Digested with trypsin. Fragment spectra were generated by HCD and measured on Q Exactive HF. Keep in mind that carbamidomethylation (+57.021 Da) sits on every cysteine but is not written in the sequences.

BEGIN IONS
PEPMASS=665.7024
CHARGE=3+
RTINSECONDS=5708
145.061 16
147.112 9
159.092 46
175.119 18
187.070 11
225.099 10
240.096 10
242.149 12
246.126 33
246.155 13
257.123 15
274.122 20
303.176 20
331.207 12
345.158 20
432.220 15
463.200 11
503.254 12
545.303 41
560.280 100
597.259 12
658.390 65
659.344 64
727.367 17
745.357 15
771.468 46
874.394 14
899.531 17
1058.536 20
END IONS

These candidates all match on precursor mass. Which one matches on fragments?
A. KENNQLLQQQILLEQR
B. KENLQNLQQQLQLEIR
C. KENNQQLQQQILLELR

A, KENNQLLQQQILLEQR. Per candidate, the matched b and y ions number 8 for A, 5 for B and 1 for C.

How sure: secure, 99%
Peak labels: 175.119 (y1); 303.176 (y2); 432.220 (y3); 545.303 (y4); 597.259 (b5-NH3); 658.390 (y5); 727.367 (b6); 771.468 (y6); 899.531 (y7)